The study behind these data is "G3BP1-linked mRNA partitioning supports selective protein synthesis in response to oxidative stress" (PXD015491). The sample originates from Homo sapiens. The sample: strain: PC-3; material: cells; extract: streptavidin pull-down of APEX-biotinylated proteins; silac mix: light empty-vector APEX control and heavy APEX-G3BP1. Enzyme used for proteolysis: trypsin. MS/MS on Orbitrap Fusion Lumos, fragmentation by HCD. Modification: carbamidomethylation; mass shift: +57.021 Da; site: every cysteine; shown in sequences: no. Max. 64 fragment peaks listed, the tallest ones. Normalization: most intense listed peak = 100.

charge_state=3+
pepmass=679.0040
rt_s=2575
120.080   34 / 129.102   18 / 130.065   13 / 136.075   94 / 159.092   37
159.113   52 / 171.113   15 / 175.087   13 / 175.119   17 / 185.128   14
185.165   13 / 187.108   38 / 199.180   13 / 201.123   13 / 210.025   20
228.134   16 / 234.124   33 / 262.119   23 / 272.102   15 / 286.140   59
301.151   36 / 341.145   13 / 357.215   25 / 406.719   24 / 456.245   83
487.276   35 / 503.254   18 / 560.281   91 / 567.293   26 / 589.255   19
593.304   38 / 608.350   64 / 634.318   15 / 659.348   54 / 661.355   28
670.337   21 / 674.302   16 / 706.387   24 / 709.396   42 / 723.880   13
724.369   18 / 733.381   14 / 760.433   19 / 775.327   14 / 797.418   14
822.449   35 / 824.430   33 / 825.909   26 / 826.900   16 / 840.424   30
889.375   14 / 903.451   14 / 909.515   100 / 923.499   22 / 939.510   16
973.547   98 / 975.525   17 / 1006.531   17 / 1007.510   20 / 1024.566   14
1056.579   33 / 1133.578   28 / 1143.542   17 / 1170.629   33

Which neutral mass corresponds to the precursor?
The value is 2033.990 Da, the product of (m/z − 1.00728) and 3.

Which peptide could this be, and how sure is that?
LGDVGM[Oxidation]AELCPGLLHPSSR[Label:13C(6)15N(4)] (near certain, 99%)

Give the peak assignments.
y9 = 973.547, y4 = 456.245, b3 = 286.140, y5 = 593.304, y9(2+) = 487.276, y10 = 1133.578, y15(2+) = 825.909, y10(2+) = 567.293, y6 = 706.387, b2 = 171.113, y1 = 185.128, y13(2+) = 723.880

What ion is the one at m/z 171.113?
m/z: 171.113 | Ion: b2 | Description: the first 2 residues (LG), charge 1+

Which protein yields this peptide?
Ribonuclease inhibitor (RNH1, P13489), residues 239 to 257.